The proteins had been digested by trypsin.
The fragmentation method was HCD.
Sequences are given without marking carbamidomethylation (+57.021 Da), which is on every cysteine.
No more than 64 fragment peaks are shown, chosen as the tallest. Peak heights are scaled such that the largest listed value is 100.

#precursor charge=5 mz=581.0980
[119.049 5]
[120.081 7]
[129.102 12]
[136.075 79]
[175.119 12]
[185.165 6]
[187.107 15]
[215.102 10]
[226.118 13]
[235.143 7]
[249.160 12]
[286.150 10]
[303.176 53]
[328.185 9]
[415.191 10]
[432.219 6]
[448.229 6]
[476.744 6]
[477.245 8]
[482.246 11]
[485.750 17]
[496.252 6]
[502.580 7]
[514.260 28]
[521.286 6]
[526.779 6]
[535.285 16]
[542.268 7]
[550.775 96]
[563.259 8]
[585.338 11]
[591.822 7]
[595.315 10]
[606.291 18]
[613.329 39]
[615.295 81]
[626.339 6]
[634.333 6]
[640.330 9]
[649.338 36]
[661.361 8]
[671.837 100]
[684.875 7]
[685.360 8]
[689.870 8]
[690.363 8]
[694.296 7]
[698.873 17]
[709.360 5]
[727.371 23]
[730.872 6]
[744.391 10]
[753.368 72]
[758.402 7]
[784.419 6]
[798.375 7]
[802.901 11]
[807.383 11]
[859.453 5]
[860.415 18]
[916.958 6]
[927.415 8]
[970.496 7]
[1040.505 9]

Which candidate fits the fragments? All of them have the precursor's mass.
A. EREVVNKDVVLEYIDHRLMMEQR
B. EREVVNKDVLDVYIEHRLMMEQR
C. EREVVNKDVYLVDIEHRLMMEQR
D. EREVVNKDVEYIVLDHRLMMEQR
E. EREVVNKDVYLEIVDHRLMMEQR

Answer B: EREVVNKDVLDVYIEHRLMMEQR.

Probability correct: 0.99
Peak labels:
* 136.075 = immonium Y
* 175.119 = y1+
* 187.107 = internal DV-CO
* 215.102 = internal DV
* 286.150 = b2+
* 303.176 = y2+
* 328.185 = internal EVV
* 415.191 = b3+
* 432.219 = y3+
* 448.229 = y10+++
* 476.744 = b8-H2O++
* 482.246 = y7++
* 485.750 = b8++
* 496.252 = b4-H2O+
* 502.580 = y11+++
* 514.260 = b4+
* 535.285 = b9++
* 550.775 = y8++
* 563.259 = y4+
* 585.338 = a5+
* 591.822 = b10++
* 595.315 = b5-H2O+
* 606.291 = y9-H2O++
* 613.329 = b5+
* 615.295 = y9++
* 640.330 = b11-H2O++
* 649.338 = b11++
* 671.837 = y10++
* 689.870 = b12-H2O++
* 690.363 = b12-NH3++
* 694.296 = y5+
* 698.873 = b12++
* 709.360 = b6-H2O+
* 727.371 = b6+
* 753.368 = y11++
* 802.901 = y12++
* 807.383 = y6+
* 860.415 = y13++
* 916.958 = y14++
* 970.496 = b8+